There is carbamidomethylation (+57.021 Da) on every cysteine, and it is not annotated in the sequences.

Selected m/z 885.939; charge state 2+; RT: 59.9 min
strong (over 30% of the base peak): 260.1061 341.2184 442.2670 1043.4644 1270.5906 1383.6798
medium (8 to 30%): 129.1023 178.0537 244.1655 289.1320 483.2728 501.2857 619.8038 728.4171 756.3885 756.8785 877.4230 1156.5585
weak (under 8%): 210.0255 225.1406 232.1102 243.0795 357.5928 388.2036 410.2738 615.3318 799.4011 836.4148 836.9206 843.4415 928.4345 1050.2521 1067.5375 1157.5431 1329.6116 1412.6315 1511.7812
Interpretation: VCKLNIDENQDTPPK 0.99
Modified residues: only the fixed ones; Formula: C74H123N21O27S; Calculated monoisotopic mass: 1769.8618 Da; Explained intensity: 85%; Backbone bonds with an ion: 11 of 14; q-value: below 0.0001; Protein: Thioredoxin (trxA, Q9X2T1); Residues whose order the peaks leave open: N9-D11, P14-K15
Peak identities:
ion	m/z
y(3)	341.2184
y(11)	1270.5906
y(9)	1043.4644
b(2)	260.1061
y(4)	442.2670
y(12)	1383.6798
b(4)	501.2857
y(1)-H2O	129.1023
y(10)	1156.5585
y(13)++	756.3885
b(6)	728.4171
y(2)	244.1655
internal CK	289.1320
b(4)-H2O	483.2728
parent-NH3++	877.4230
y(8)	928.4345
y(14)++ iso1	836.9206
b(5)	615.3318
b(7)	843.4415
b(12)-H2O	1412.6315
y(7)	799.4011
y(14)++	836.4148
b(3)	388.2036
a(2)	232.1102
b(11)	1329.6116
y(13)	1511.7812

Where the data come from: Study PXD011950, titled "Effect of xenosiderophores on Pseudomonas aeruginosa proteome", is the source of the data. Sample from Pseudomonas aeruginosa PAO1. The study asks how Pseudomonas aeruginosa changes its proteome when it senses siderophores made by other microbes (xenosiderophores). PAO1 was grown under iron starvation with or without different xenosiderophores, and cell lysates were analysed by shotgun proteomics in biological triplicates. Conditions of this sample: strain: PAO1; material: cell lysate; medium: iron-starvation medium. The proteins had been digested by trypsin. The instrument used was Q Exactive.